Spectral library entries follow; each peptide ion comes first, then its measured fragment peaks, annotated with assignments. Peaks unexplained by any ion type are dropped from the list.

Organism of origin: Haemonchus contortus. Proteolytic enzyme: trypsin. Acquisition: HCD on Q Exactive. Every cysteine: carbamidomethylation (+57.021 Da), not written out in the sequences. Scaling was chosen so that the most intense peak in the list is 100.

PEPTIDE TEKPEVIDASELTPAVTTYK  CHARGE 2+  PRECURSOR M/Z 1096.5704
129.102: 100 (y1-H2O)
326.171: 33 (internal PEV)
779.428: 29 (y7)
512.275: 19 (y4)
310.176: 12 (y2)
203.102: 11 (a2)
147.113: 11 (y1)
136.076: 10 (immonium Y)
268.165: 8 (internal PAV)
411.218: 8 (y3)
554.284: 7 (internal PEVID)
439.256: 7 (internal PEVI)
231.097: 6 (b2)
880.471: 6 (y8)
1395.713: 6 (y13)
130.087: 6 (y1-NH3)
454.266: 5 (internal KPEV)
684.356: 5 (b6)
611.341: 5 (y5)
369.213: 5 (internal TPAV)
1396.698: 4 (b13-NH3)
341.180: 4 (b3-H2O)
993.559: 4 (y9)
1508.780: 4 (y14)
1209.632: 4 (y11)
682.378: 4 (y6)
337.186: 4 (internal EKP-H2O)
270.144: 3 (internal TPA)
797.441: 3 (b7)
585.291: 3 (b5)
1280.672: 3 (y12)
359.193: 3 (b3)
355.195: 3 (internal EKP)
330.168: 1 (internal SEL)
912.461: 1 (b8)
484.238: 1 (internal EKPE)
292.165: 1 (y2-H2O)
470.261: 1 (internal PAVTT)
ID confidence: very high